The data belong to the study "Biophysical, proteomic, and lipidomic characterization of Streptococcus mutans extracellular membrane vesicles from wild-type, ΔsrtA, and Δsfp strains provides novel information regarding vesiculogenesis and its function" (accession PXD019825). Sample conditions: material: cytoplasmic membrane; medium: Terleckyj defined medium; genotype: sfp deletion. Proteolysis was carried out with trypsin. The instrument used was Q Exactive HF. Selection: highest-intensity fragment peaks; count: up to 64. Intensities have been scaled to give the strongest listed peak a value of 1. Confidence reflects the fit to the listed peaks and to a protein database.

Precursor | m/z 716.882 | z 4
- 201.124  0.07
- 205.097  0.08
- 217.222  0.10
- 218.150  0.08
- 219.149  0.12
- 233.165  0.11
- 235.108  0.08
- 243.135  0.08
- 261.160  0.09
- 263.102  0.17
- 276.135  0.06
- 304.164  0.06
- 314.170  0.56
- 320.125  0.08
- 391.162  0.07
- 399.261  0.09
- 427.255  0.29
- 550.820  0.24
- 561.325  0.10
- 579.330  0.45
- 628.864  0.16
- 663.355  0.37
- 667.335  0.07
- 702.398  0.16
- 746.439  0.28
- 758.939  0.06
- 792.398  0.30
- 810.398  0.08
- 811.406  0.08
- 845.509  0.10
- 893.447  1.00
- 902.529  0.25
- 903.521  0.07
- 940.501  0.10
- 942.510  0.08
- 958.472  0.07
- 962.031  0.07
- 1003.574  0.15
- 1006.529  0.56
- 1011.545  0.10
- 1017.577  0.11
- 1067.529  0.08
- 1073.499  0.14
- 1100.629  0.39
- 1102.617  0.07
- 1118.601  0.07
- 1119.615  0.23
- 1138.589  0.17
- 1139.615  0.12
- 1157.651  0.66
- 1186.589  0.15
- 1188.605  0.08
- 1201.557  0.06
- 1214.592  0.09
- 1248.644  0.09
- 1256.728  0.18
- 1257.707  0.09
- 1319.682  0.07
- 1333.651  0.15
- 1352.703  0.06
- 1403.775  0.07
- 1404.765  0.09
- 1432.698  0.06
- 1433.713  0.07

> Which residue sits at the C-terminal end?
The residue is lysine (K).

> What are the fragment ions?
201.12: y(2)-NH3 | 218.15: y(2) | 276.14: b(3) | 304.16: int(FVG) | 314.17: int(ELA) | 320.13: int(GFD) | 391.16: b(4) | 550.82: y(11)^2 | 561.33: y(5) | 579.33: y(12)^2 | 628.86: y(13)^2 | 702.40: y(14)^2 | 746.44: y(7) | 758.94: y(15)^2 | 845.51: y(8) | 902.53: y(9) | 1003.57: y(10) | 1100.63: y(11) | 1157.65: y(12) | 1201.56: b(12) | 1256.73: y(13)

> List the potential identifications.
AGFDEGNRPIGSFLFVGPTGVGKTELAK
Chance of being right: 0.99
Lower-ranked matches: none

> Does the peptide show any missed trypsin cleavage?
The number of missed sites is 1: after K23.

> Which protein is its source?
ATP-dependent Clp protease ATP-binding subunit (IGS65_003420, A0AAX1K4C1), residues 437 to 464.